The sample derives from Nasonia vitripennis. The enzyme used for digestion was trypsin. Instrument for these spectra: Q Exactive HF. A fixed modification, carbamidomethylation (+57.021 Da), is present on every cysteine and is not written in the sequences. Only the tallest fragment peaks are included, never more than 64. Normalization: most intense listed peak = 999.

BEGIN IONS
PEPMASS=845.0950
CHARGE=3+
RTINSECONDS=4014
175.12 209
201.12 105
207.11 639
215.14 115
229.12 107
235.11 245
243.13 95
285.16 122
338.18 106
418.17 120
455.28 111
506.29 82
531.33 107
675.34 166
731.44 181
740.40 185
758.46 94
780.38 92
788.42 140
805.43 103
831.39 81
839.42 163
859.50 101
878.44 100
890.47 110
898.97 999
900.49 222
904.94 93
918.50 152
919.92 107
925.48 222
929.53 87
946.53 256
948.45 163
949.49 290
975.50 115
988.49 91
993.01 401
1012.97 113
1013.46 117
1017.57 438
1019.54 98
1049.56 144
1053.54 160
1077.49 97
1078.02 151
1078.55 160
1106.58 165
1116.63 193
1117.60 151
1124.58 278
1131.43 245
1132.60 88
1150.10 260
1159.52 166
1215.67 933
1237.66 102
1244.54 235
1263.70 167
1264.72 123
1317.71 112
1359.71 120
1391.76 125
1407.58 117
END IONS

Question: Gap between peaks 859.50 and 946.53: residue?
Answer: Observed 87.03, residue mass 87.03, matched to serine (S).

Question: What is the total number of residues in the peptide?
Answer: Peptide length = 26 residues.

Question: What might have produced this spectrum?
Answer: SFSGGLSTPGGGHQFVASQSITAALR
ID confidence: almost certain

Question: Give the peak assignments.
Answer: 175.12 y1 | 201.12 int. LS | 207.11 a2 | 215.14 int. IT | 235.11 b2 | 418.17 b5-H2O | 531.33 y5 | 731.44 y7 | 839.42 precursor-NH3 3+ | 859.50 y8 | 890.47 y18-NH3 2+ | 898.97 y18 2+ | 946.53 y9 | 948.45 b11 | 949.49 y19 2+ | 993.01 y20 2+ | 1017.57 y10 | 1049.56 y21 2+ | 1106.58 y23 2+ | 1116.63 y11 | 1150.10 y24 2+ | 1263.70 y12 | 1391.76 y13

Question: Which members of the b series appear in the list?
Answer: b2 and b11.

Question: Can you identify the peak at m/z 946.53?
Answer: The annotation at m/z 946.53 is y9, which stands for the last 9 residues (SQSITAALR), charge 1+.